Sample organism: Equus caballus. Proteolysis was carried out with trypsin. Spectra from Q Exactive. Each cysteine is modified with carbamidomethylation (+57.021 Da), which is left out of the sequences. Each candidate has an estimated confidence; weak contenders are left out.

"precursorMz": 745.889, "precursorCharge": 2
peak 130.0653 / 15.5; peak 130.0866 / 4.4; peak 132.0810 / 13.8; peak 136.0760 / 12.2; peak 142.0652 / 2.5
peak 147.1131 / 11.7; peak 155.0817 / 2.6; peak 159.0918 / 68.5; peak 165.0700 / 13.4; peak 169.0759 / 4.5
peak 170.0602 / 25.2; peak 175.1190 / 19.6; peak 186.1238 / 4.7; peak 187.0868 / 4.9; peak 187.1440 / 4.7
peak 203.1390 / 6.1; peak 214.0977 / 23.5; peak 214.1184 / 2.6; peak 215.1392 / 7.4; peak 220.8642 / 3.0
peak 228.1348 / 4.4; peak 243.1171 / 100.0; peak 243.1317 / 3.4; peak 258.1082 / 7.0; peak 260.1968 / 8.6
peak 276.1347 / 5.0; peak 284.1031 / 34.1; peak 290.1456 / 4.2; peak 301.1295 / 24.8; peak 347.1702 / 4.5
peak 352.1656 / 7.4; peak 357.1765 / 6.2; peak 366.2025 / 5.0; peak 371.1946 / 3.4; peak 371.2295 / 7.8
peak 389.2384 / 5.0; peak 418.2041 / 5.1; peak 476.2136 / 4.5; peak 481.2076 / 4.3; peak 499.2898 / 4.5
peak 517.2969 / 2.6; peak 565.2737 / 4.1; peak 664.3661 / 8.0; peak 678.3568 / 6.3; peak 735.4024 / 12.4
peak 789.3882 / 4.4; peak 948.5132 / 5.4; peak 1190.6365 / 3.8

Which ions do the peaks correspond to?
| m/z | ion |
|---|---|
| 147.1131 | y1 |
| 260.1968 | y2 |
| 389.2384 | y3 |
| 517.2969 | y4 |
| 664.3661 | y5 |
| 735.4024 | y6 |
| 948.5132 | y8 |
| 1190.6365 | y10 |
| 301.1295 | b2 |
| 130.0866 | y1-NH3 |
| 371.2295 | y3-H2O |
| 499.2898 | y4-H2O |
| 284.1031 | b2-NH3 |
| 347.1702 | AFQ internal |
| 357.1765 | NLE internal |
| 371.1946 | QEL internal |
| 476.2136 | AFQE internal |
| 159.0918 | imm(W) |

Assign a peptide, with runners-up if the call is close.
WNLENVAFQELK, probability 0.99

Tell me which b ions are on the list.
b2.

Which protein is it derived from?
Myocilin (MYOC, F6QKR7), residues 191 to 202.

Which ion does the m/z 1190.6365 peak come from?
Ion: y10. m/z: 1190.6365. Corresponds to the last 10 residues (LENVAFQELK), charge 1+.